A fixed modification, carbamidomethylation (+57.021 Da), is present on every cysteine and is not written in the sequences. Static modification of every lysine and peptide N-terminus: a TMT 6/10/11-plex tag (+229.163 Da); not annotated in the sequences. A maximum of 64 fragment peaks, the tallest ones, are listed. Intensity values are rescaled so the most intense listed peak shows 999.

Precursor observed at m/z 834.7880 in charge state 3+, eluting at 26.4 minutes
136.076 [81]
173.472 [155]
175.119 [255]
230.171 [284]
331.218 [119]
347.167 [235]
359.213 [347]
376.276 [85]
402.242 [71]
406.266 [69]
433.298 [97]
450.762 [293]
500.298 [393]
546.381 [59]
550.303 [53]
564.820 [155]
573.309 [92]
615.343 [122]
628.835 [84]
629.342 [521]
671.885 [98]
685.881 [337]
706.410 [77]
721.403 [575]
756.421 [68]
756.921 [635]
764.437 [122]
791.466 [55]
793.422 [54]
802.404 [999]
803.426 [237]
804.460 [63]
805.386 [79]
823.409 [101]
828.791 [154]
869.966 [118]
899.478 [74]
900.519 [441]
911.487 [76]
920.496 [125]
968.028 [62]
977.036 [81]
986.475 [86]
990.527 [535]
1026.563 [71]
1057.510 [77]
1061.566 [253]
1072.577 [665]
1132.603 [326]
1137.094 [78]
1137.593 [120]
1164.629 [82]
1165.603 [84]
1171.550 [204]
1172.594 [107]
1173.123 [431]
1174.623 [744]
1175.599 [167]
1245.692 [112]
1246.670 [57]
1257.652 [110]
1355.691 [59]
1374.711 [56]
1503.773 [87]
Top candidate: EPAKDEEIAAPETIVFER
Confidence in the match: 99%
Calculated monoisotopic mass: 2501.3419 Da | Mass error: +0.1 ppm | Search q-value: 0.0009 | Source protein: Uncharacterized protein (CHLRE_07g342050v5, A8ITN9) | Species: Chlamydomonas reinhardtii
Peak assignments:
* 175.119 = y1+
* 550.303 = y4+
* 764.437 = y6+
* 990.527 = y8+
* 1061.566 = y9+
* 1132.603 = y10+
* 1245.692 = y11+
* 1503.773 = y13+
* 1072.577 = y17++
* 359.213 = b1+
* 500.298 = b5++
* 564.820 = b6++
* 629.342 = b7++
* 685.881 = b8++
* 721.403 = b9++
* 756.921 = b10++
* 869.966 = b12++
* 920.496 = b13++
* 977.036 = b14++
* 1026.563 = b15++
* 1164.629 = b17++
* 911.487 = b13-H2O++
* 968.028 = b14-H2O++
* 331.218 = a1+
* 828.791 = precursor-H2O+++
* 230.171 = intact tag

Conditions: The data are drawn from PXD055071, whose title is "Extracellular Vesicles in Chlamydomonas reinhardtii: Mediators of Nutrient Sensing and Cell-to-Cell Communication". Species sampled: Chlamydomonas reinhardtii. Experimental condition: material: extracellular vesicles from culture medium. Protease used: trypsin. Run on Orbitrap Fusion, fragmented with HCD.